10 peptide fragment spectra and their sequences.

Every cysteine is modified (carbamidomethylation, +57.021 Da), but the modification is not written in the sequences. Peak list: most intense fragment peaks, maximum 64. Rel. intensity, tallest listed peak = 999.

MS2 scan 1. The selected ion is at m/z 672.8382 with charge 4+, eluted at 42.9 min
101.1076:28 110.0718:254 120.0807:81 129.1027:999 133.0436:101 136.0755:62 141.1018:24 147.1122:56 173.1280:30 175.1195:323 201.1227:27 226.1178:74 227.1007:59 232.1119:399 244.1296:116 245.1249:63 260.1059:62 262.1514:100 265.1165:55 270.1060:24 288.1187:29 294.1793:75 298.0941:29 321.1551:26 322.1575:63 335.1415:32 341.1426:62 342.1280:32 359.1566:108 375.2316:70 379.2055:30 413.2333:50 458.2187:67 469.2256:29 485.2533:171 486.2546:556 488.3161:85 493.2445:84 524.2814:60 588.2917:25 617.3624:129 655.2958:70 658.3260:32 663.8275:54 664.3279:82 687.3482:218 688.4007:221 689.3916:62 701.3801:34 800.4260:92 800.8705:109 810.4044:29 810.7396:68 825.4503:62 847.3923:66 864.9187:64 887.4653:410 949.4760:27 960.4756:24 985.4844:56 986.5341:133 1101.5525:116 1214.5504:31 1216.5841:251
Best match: CVKGDSLSLKGETVNDCHAEIISR
Chance of being right: 90%
Calculated mass: 2687.3007 Da
Mass error: +8.5 ppm
Species: Homo sapiens
Peak assignments:
101.1076  imm(K)
110.0718  imm(H)
133.0436  a1
175.1195  y1
232.1119  a2
245.1249  y2-NH3
260.1059  b2
262.1514  y2
270.1060  GET-H2O internal
288.1187  GET internal
375.2316  y3
413.2333  y7^2+
488.3161  y4
493.2445  y8^2+
617.3624  y5
688.4007  y6
800.8705  y14^2+
810.4044  y22^3+
810.7396  y22^3+ isotope
825.4503  y7
847.3923  b8
864.9187  y15^2+
960.4756  b9
985.4844  y8
1214.5504  y10

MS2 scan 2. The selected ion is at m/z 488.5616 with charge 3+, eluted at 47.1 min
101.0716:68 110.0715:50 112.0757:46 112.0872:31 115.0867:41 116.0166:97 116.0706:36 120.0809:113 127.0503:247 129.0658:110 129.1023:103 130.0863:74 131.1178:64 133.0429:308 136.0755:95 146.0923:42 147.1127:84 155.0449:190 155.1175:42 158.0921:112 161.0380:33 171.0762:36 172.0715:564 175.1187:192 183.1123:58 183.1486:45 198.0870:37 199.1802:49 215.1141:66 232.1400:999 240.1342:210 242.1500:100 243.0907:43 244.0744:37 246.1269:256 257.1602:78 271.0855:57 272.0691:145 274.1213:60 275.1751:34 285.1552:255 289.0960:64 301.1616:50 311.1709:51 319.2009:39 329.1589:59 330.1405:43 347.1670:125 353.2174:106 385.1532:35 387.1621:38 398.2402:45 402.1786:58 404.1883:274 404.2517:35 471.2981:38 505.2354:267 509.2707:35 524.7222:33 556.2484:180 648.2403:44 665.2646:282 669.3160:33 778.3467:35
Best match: GNLLQCICTGN[Deamidated]GR
Chance of being right: 99%
Calculated mass: 1462.6657 Da
Mass error: -1.9 ppm
Species: Homo sapiens
Peak assignments:
101.0716  imm(Q)
112.0872  imm(R-NH3)
133.0429  imm(C(cam))
155.0449  b2-NH3
158.0921  y1-NH3
172.0715  b2
175.1187  y1
215.1141  y2-NH3
232.1400  y2
242.1500  LQ internal
246.1269  CI-CO internal
257.1602  a3
274.1213  CI internal
285.1552  b3
289.0960  QC internal
329.1589  y3-H2O
330.1405  y3-NH3
347.1670  y3
387.1621  y4-NH3
398.2402  b4
402.1786  LQC internal
404.1883  y4
505.2354  y5
509.2707  b5-NH3
524.7222  y9-H2O^2+
648.2403  y6-NH3
665.2646  y6
778.3467  y7

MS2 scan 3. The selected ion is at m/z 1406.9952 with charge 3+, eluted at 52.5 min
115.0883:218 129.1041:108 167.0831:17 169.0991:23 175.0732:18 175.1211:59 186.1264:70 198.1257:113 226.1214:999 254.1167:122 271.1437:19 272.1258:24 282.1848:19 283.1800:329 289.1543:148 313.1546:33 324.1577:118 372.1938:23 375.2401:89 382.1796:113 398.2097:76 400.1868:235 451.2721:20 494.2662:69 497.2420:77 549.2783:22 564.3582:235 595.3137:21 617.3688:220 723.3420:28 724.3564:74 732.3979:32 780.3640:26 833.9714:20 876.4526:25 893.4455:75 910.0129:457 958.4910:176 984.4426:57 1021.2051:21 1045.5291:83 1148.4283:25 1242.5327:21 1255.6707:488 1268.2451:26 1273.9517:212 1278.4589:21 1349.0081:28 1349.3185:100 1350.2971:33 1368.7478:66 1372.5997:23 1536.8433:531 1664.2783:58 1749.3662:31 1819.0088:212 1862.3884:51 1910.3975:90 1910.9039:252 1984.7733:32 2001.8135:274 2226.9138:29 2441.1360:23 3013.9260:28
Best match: SSPQPPEGLTEMEEEEEEEQDPGKPALPLSPEDLESLR
Chance of being right: 90%
Calculated mass: 4217.9322 Da
Mass error: +7.5 ppm
Species: Homo sapiens
Peak assignments:
169.0991  PA internal
175.0732  b2
175.1211  y1
186.1264  GK internal
198.1257  PQ-CO internal
226.1214  PQ internal
254.1167  b3-H2O
272.1258  b3
282.1848  PAL internal
283.1800  PGK internal
313.1546  SPQ internal
324.1577  PPE internal
372.1938  a4
375.2401  y3
382.1796  b4-H2O
398.2097  DPGK internal
400.1868  b4
451.2721  PGKPA internal
494.2662  PPEGL internal
497.2420  b5
564.3582  PGKPAL internal
595.3137  PPEGLT internal
617.3688  y5
723.3420  b7
732.3979  y6
780.3640  b8
893.4455  b9
910.0129  y17^2+
958.4910  y8
1045.5291  y9
1255.6707  y11
1368.7478  y12
1536.8433  y14
1819.0088  y17
1910.3975  y34^2+
1910.9039  y34^2+ isotope

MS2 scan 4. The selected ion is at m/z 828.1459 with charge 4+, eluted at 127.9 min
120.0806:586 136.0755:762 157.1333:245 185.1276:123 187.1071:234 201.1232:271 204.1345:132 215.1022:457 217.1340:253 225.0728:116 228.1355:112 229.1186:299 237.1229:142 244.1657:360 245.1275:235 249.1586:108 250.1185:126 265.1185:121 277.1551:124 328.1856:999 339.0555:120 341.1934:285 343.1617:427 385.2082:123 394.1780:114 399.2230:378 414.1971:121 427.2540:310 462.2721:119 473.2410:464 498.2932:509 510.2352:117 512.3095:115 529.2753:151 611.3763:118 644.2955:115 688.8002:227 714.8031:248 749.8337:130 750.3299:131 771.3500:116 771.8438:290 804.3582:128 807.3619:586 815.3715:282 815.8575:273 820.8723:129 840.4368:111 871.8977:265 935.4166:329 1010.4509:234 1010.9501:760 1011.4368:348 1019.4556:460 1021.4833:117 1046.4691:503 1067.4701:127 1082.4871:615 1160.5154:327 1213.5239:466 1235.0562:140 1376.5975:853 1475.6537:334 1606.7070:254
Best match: VDIVAINDPFIDLNYMVYMFQYDSTHGK with an M+1 precursor
Chance of being right: 90%
Calculated mass: 3307.5570 Da
Species: Homo sapiens
Peak assignments:
120.0806  imm(F)
136.0755  imm(Y)
157.1333  AI-CO internal
185.1276  AI internal
187.1071  a2
201.1232  DI-CO internal
204.1345  y2
215.1022  b2
217.1340  PF-CO internal
228.1355  IN internal
229.1186  DI internal
245.1275  PF internal
328.1856  b3
341.1934  y3
343.1617  IND internal
394.1780  YMV internal
399.2230  DIVA internal
414.1971  AIND internal
427.2540  b4
473.2410  DPFI internal
498.2932  b5
529.2753  y5
611.3763  b6
644.2955  y6
688.8002  y11^2+
807.3619  y7
840.4368  b8
935.4166  y8
1082.4871  y9
1213.5239  y10
1235.0562  y20^2+
1376.5975  y11
1475.6537  y12
1606.7070  y13

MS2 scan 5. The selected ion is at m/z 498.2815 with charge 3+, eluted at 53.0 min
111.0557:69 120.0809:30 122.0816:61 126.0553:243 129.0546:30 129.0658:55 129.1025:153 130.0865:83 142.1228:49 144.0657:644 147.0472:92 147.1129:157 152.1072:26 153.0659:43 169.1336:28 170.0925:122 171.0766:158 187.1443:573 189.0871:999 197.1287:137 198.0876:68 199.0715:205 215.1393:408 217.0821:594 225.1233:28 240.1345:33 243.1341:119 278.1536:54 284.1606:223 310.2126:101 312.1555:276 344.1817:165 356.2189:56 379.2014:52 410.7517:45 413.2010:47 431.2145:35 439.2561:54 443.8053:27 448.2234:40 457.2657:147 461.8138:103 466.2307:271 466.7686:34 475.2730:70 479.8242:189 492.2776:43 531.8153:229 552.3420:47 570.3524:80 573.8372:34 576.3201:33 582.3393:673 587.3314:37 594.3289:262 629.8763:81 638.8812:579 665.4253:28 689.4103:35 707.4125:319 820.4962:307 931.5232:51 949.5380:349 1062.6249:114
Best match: DTLTLEILKSTMK
Chance of being right: 99%
Calculated mass: 1491.8218 Da
Mass error: +0.6 ppm
Species: Homo sapiens
Peak assignments:
129.1025  y1-H2O
130.0865  y1-NH3
147.1129  y1
187.1443  TL-CO internal
189.0871  a2
197.1287  TL-H2O internal
199.0715  b2-H2O
215.1393  TL internal
217.0821  b2
225.1233  LE-H2O internal
243.1341  LE internal
278.1536  y2
312.1555  b3-H2O
344.1817  TLE internal
356.2189  LEI internal
379.2014  y3
410.7517  y7^2+
413.2010  b4-H2O
431.2145  b4
448.2234  y4-H2O
457.2657  LTLE internal
466.2307  y4
475.2730  y8^2+
492.2776  precursor-H2O^3+
531.8153  y9^2+
576.3201  y5-H2O
582.3393  y10^2+
594.3289  y5
629.8763  y11-H2O^2+
638.8812  y11^2+
689.4103  y12^2+
707.4125  y6
820.4962  y7
931.5232  y8-H2O
949.5380  y8
1062.6249  y9

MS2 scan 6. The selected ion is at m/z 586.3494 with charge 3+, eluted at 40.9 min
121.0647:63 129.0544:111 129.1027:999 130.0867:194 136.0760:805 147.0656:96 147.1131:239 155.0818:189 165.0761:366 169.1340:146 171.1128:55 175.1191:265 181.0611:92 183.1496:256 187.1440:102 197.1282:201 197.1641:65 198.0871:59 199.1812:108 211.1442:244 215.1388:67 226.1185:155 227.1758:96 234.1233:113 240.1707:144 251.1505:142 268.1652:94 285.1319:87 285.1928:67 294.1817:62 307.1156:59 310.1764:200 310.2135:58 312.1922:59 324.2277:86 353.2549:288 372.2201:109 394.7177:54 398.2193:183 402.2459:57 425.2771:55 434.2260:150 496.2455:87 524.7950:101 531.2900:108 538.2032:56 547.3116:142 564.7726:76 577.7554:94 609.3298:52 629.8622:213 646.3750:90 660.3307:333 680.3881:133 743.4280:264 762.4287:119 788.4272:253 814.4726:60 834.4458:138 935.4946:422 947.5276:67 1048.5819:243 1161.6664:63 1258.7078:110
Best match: [Carbamyl]-KILTPIIFKEENLR
Chance of being right: 98%
Calculated mass: 1756.0247 Da
Mass error: +0.9 ppm
Species: Homo sapiens
Peak assignments:
175.1191  y1
268.1652  b2-NH3
285.1928  b2
294.1817  LTP-H2O internal
312.1922  LTP internal
324.2277  PII internal
394.7177  y6^2+
402.2459  y3
425.2771  ILTP internal
524.7950  y8^2+
531.2900  y4
629.8622  y10^2+
660.3307  y5
680.3881  y11^2+
788.4272  y6
935.4946  y7
1048.5819  y8
1161.6664  y9
1258.7078  y10

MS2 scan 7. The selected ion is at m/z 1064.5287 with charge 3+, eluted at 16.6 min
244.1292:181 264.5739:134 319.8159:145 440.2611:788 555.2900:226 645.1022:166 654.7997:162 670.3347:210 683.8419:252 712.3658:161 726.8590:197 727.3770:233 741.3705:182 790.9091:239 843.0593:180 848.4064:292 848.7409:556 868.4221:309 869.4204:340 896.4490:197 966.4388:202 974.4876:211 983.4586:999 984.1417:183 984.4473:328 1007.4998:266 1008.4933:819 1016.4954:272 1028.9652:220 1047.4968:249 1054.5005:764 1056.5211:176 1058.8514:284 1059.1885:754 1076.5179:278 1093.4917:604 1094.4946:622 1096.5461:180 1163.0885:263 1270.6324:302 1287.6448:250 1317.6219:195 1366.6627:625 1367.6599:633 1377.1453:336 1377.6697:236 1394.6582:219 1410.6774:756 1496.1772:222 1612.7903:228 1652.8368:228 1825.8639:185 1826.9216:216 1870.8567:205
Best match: TAAKGEAAAERPGEAAVASSPSKANGQEN[Deamidated]GHVK
Chance of being right: 90%
Calculated mass: 3190.5603 Da
Mass error: +1.2 ppm
Species: Homo sapiens
Peak assignments:
244.1292  b3
440.2611  y4
555.2900  y5
670.3347  b14^2+
683.8419  y13^2+
741.3705  b16^2+
790.9091  b17^2+
869.4204  y8
966.4388  y9-NH3
983.4586  y9
1054.5005  y10
1058.8514  precursor-NH3^3+
1059.1885  precursor-NH3^3+ isotope
1096.5461  b24-NH3^2+
1366.6627  y13
1367.6599  b29-H2O^2+
1410.6774  b15

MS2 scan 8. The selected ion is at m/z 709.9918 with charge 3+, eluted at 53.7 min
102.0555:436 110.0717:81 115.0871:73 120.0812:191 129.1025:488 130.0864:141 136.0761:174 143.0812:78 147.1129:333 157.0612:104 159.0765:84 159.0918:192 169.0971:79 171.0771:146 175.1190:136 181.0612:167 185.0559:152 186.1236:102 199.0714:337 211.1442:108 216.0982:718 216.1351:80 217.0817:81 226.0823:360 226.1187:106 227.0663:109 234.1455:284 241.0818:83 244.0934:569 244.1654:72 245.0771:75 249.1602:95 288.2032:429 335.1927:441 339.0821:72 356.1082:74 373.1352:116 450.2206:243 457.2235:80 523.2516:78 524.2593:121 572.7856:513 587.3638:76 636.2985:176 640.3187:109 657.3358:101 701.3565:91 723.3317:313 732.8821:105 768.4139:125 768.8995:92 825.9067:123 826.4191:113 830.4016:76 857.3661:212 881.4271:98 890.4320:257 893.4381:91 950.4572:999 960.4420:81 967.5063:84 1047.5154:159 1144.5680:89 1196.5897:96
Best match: N[Deamidated]QQDDGKMFIGGLSWDTSK
Chance of being right: 85%
Next best: NQ[Deamidated]QDDGKMFIGGLSWDTSK, probability 15%
These differ only in where the modification sits.
Calculated mass: 2126.9579 Da
Mass error: -2.0 ppm
Species: Homo sapiens
Peak assignments for the first candidate:
120.0812  imm(F)
129.1025  y1-H2O
130.0864  y1-NH3
147.1129  y1
186.1236  GK internal
199.0714  DT-H2O internal
216.0982  a2
216.1351  y2-H2O
217.0817  DT internal
226.0823  b2-H2O
227.0663  b2-NH3
234.1455  y2
244.0934  b2
335.1927  y3
450.2206  y4
636.2985  y5
723.3317  y6
893.4381  y8
950.4572  y9

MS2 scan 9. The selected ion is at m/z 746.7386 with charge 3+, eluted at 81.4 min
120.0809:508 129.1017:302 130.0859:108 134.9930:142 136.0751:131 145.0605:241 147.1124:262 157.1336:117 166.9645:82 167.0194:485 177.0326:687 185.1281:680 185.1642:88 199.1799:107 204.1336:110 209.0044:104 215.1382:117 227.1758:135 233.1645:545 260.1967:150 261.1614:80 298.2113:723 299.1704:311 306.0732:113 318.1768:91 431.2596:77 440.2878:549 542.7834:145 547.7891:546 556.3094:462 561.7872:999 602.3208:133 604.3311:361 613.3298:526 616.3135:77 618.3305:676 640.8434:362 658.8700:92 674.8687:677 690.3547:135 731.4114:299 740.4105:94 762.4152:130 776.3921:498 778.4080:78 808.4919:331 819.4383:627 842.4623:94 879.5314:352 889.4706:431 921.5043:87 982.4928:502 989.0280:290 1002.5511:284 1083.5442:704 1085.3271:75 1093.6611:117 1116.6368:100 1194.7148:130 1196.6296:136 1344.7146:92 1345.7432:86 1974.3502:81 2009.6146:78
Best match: FINEDRLPHLLLYGPPGTGK with an M+1 precursor
Chance of being right: 90%
Calculated mass: 2236.2004 Da
Species: Homo sapiens
Peak assignments:
120.0809  imm(F)
129.1017  y1-H2O
130.0859  y1-NH3
136.0751  imm(Y)
147.1124  y1
204.1336  y2
233.1645  a2
261.1614  b2
556.3094  y6
561.7872  b9^2+
613.3298  y7
618.3305  b10^2+
674.8687  b11^2+
731.4114  b12^2+
740.4105  precursor-H2O^3+
776.3921  y8
889.4706  y9
989.0280  y18^2+
1002.5511  y10

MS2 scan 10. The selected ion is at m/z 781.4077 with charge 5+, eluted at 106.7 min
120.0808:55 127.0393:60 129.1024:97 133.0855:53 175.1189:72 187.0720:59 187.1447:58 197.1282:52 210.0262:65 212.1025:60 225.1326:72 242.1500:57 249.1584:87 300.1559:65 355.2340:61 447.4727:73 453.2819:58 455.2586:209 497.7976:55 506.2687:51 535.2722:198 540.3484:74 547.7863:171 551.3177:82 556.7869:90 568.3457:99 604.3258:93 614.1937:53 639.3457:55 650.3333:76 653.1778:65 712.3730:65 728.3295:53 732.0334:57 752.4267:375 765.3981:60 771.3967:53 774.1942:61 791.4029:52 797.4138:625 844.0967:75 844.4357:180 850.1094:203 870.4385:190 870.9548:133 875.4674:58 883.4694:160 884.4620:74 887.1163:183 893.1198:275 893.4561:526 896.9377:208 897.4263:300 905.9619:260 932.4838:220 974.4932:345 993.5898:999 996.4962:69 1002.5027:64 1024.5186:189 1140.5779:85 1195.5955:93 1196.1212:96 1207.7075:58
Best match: DAIKPNLMQTLEGTPVFVHAGPFANIAHGNSSIIADR with an M+1 precursor
Chance of being right: 90%
Calculated mass: 3900.9945 Da
Species: Homo sapiens
Peak assignments:
120.0808  imm(F)
175.1189  y1
187.0720  b2
197.1282  PV internal
212.1025  PN internal
300.1559  b3
453.2819  IKPN internal
506.2687  b9^2+
535.2722  y10^2+
547.7863  b10-H2O^2+
556.7869  b10^2+
604.3258  b11-H2O^2+
639.3457  b6
732.0334  y21^3+
752.4267  b7
797.4138  y23^3+
850.1094  y25^3+
870.4385  y17^2+
875.4674  y8
883.4694  b8
893.1198  y26^3+
893.4561  y26^3+ isotope
905.9619  y18^2+
932.4838  y9
974.4932  y19^2+
1140.5779  y11

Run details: This sample is of Homo sapiens origin. Digestion was done with trypsin. The peptide ions were fragmented by HCD.